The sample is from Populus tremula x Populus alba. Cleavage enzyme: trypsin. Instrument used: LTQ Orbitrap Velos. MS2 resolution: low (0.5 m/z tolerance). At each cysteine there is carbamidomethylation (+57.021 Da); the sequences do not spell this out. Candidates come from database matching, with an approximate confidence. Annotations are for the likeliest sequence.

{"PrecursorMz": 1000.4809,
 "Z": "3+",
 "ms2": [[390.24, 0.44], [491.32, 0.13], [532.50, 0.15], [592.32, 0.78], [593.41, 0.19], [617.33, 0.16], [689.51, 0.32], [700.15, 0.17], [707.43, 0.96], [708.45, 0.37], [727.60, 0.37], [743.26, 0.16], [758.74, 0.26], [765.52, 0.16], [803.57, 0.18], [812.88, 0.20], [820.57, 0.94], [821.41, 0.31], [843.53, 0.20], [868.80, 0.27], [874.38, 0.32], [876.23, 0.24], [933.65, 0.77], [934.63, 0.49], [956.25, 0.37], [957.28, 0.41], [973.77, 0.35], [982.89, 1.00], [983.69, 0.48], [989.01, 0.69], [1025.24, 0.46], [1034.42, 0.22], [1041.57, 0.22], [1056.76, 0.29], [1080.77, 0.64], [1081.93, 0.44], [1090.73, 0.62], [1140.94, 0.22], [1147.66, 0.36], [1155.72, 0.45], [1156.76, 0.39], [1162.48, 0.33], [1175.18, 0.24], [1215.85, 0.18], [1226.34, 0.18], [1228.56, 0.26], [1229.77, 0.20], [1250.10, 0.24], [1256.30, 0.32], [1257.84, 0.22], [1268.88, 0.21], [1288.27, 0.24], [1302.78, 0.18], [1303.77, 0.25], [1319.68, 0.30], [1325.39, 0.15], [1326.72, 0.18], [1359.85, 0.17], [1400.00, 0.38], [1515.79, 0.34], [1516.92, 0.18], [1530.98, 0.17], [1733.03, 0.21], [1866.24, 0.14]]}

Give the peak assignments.
- y4, 390.24
- y5, 491.32
- y6, 592.32
- y7, 707.43
- y8, 820.57
- y9, 933.65
- y10, 1080.77
- y12, 1268.88
- y14++, 743.26
- y25++, 1257.84
- b7, 727.60
- b10, 1056.76
- b11, 1155.72
- b12, 1302.78
- b13, 1359.85
- b15, 1515.79
- b15++, 758.74
- b20++, 1034.42
- b21++, 1090.73
- y8-NH3, 803.57
- b20-H2O++, 1025.24
- b26-H2O++, 1325.39
- y6 M+1, 593.41
- y7 M+1, 708.45
- y8 M+1, 821.41
- y9 M+1, 934.63
- y10 M+1, 1081.93
- b11 M+1, 1156.76
- b15 M+1, 1516.92

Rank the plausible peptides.
1. DLAWGALDDVVM(ox)GGVSESTFIIDTTGGEK (99%)